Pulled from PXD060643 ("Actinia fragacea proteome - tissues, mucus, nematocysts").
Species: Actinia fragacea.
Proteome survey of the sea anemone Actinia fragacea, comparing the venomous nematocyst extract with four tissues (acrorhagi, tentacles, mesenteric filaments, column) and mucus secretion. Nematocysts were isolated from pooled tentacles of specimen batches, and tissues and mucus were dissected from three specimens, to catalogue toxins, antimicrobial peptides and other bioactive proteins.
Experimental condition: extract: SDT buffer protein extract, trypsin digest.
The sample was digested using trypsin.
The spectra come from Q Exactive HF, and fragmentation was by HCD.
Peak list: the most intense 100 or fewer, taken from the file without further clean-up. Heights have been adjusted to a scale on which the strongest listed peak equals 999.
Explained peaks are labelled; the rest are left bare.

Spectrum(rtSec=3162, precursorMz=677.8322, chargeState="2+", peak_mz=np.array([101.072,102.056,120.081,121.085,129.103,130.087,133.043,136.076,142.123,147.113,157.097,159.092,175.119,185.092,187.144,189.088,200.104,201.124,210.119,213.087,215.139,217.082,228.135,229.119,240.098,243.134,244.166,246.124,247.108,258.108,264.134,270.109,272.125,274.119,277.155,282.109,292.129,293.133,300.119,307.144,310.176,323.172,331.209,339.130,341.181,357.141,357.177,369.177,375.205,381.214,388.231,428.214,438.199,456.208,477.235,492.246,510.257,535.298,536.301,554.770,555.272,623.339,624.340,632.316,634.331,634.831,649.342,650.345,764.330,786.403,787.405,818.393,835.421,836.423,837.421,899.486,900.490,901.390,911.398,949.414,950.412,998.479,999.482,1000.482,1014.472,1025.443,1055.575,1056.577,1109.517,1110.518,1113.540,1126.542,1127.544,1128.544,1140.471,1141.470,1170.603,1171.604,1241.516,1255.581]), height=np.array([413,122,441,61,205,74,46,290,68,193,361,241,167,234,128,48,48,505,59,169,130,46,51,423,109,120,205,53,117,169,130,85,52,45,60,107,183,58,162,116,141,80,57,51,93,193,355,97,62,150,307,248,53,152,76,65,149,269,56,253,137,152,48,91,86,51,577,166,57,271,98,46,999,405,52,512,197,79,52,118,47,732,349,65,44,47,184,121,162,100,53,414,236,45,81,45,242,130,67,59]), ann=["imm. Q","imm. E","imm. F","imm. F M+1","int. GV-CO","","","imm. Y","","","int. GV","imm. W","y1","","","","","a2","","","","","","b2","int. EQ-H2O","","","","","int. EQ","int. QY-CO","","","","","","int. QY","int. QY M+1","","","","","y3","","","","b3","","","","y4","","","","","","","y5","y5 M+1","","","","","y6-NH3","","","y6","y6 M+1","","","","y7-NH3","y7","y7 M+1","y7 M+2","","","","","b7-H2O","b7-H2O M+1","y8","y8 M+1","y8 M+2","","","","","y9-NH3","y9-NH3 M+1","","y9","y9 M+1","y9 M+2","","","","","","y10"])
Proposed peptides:
1. VEQYWNFGGVR (prob. 99%)
Intensity explained: 58%
Backbone bonds with an ion: 9 of 10
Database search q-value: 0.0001
Specificity: one end was not made by the enzyme